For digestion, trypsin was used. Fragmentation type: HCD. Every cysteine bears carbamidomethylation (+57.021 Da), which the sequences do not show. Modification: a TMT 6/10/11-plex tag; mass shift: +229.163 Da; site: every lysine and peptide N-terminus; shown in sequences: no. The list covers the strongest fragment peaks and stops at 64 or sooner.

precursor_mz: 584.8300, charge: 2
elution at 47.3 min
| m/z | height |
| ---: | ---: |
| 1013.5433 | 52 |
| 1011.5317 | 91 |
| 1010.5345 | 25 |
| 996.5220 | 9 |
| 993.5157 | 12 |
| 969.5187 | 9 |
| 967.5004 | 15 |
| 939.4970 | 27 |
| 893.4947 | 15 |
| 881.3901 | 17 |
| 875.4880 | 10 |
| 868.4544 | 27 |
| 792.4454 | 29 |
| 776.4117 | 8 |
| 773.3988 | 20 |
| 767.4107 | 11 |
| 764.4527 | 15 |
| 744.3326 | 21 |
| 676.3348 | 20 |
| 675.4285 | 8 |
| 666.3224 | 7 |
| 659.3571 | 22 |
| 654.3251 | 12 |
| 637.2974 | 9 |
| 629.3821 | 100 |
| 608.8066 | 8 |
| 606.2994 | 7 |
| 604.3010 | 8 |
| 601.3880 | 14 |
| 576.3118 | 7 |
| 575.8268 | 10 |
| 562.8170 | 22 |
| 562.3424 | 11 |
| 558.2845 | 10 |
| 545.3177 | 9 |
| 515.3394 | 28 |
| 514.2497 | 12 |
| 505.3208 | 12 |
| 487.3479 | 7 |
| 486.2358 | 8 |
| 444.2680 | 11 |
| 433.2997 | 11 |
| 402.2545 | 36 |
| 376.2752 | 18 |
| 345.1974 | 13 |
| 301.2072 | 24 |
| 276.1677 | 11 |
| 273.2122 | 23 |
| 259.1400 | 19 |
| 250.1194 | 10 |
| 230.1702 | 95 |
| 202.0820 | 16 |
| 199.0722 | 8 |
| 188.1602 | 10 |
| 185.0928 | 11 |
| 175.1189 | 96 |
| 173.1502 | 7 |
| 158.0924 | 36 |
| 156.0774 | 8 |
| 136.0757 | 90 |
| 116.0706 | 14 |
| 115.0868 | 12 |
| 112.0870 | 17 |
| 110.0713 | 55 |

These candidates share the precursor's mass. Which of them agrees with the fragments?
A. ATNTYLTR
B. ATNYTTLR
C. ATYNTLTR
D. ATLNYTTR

ATLNYTTR, labeled D. The b and y ions that match come to 7 for A, 5 for B, 7 for C and 11 for D.

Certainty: 0.99
Ions assigned: 112.09 is imm R-NH3 | 136.08 is imm Y | 158.09 is y1-NH3 | 175.12 is y1 | 230.17 is cleaved tag | 259.14 is y2-NH3 | 273.21 is a1 | 276.17 is y2 | 301.21 is b1 | 402.25 is b2 | 487.35 is a3 | 515.34 is b3 | 575.83 is prec-H2O²⁺ | 576.31 is prec-NH3²⁺ | 601.39 is a4 | 629.38 is b4 | 637.30 is y5-NH3 | 654.33 is y5 | 764.45 is a5 | 767.41 is y6 | 792.45 is b5 | 868.45 is y7 | 875.49 is b6-H2O | 893.49 is b6